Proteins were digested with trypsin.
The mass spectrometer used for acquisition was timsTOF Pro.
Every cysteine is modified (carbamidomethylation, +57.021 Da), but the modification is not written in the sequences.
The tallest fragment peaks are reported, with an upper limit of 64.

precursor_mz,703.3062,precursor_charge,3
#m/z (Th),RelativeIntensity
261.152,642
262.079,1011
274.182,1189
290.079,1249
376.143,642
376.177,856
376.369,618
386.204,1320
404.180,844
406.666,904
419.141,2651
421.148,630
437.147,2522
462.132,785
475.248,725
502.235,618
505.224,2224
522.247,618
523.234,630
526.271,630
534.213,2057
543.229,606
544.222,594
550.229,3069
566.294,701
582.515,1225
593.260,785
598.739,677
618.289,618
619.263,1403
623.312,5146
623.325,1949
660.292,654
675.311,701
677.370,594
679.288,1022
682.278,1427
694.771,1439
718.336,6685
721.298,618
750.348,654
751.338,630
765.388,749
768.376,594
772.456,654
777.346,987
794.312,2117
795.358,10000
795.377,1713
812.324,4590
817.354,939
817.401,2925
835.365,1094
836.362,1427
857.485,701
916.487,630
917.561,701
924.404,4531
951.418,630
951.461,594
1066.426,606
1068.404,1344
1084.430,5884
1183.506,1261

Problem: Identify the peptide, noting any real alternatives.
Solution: ECFLFDLVCEGDGYEVR
Estimated confidence: 99%

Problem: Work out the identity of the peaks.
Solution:
mz,ion
290.079,b2
386.204,y3-NH3
419.141,b3-H2O
437.147,b3
550.229,b4
566.294,y4
623.312,y5
660.292,y16³⁺
679.288,b5-H2O
777.346,y7-H2O
794.312,b6-H2O
795.358,y7
812.324,b6
924.404,y8
1066.426,y9-H2O
1084.430,y9
1183.506,y10